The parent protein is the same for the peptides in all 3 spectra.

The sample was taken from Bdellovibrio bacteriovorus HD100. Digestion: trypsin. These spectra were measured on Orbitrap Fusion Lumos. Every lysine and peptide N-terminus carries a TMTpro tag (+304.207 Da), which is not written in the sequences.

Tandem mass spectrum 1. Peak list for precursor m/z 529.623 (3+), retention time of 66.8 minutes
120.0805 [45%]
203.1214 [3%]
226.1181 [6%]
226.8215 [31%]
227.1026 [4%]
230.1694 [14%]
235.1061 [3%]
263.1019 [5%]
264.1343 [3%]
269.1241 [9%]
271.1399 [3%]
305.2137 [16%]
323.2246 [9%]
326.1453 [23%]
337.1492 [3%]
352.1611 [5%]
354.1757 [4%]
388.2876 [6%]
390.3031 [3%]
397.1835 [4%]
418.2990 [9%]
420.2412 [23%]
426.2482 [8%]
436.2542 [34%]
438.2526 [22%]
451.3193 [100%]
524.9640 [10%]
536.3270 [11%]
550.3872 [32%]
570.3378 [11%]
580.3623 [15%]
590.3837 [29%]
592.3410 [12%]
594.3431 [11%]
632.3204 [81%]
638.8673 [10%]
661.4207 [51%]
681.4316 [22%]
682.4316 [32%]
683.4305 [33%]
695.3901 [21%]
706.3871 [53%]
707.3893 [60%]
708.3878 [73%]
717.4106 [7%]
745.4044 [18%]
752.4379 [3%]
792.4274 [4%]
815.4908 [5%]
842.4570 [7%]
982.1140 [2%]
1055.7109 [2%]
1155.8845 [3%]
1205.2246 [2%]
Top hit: DPDIFDEK
Posterior probability: 99%
Assigned peaks: immonium F at 120.0805; cleaved tag at 305.2137; b1 at 420.2412; y1 at 451.3193; y2 at 580.3623; b3 at 632.3204; y3 at 695.3901; a4 at 717.4106; b4 at 745.4044; y4 at 842.4570

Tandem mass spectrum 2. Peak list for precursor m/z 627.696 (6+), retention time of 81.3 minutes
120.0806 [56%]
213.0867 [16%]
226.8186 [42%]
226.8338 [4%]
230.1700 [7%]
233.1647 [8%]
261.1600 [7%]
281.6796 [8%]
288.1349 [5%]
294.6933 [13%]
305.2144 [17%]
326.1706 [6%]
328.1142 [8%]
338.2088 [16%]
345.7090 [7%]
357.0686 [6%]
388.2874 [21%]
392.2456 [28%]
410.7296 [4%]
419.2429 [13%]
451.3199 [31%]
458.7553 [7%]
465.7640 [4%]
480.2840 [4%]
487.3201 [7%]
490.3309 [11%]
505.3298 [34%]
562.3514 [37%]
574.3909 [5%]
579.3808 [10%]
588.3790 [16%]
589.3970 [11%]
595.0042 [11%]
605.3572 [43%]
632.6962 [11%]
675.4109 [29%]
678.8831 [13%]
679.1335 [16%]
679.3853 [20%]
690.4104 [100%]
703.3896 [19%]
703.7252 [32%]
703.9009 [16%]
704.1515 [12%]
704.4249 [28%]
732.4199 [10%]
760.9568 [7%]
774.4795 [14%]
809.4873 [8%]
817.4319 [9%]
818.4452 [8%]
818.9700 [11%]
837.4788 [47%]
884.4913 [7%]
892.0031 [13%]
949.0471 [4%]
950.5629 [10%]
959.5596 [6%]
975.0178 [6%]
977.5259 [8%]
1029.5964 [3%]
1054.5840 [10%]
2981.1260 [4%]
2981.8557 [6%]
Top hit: SIGQFLVGKDPDIFDEKGQVSHK
Posterior probability: 99%
Assigned peaks: immonium F at 120.0806; int. DP at 213.0867; int. FL-CO at 233.1647; int. FL at 261.1600; y2++ at 294.6933; cleaved tag at 305.2144; int. PDI at 326.1706; int. DPD at 328.1142; y3++ at 338.2088; b1 at 392.2456; y1 at 451.3199; y6++ at 480.2840; b2-H2O at 487.3201; int. GK at 490.3309; b2 at 505.3298; b3 at 562.3514; y2 at 588.3790; int. VGK at 589.3970; y10+++ at 595.0042; int. GKD at 605.3572; y11+++ at 632.6962; y3 at 675.4109; b4 at 690.4104; y13+++ at 703.3896; y13+++ M+1 at 703.7252; int. VGKD at 704.4249; y8++ at 760.9568; y4 at 774.4795; a5 at 809.4873; b5 at 837.4788; y10++ at 892.0031; b6 at 950.5629; y6 at 959.5596; y13++ at 1054.5840

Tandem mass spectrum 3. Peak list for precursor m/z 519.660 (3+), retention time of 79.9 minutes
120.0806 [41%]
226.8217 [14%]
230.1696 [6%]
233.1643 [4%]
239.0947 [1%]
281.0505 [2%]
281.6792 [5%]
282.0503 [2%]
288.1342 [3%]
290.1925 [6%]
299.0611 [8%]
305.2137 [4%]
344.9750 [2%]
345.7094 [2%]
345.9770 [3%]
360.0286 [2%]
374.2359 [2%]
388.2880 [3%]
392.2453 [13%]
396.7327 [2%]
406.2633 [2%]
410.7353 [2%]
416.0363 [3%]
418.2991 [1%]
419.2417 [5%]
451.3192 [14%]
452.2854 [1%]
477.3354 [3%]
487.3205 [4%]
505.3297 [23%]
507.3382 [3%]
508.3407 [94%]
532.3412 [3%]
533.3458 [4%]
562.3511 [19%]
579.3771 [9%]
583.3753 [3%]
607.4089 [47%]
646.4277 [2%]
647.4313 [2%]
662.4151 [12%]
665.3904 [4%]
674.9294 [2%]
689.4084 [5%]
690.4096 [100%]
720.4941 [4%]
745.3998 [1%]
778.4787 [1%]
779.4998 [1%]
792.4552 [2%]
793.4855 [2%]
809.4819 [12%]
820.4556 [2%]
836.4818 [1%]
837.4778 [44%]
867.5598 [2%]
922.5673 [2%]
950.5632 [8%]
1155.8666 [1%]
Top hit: SIGQFLVGK
Posterior probability: 99%
Assigned peaks: immonium F at 120.0806; cleaved tag at 305.2137; b1 at 392.2453; y1 at 451.3192; a2 at 477.3354; b2-H2O at 487.3205; b2 at 505.3297; y2 at 508.3407; b3 at 562.3511; y3 at 607.4089; a4 at 662.4151; b4 at 690.4096; y4 at 720.4941; a5 at 809.4819; b5-NH3 at 820.4556; b5 at 837.4778; y5 at 867.5598; a6 at 922.5673; b6 at 950.5632

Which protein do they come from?
Uncharacterized protein (Bd1956, Q6MLQ1).

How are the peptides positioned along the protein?
SIGQFLVGK (6-14), SIGQFLVGKDPDIFDEKGQVSHK (6-28), DPDIFDEK (15-22).

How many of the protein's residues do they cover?
23 out of 64 residues (36%).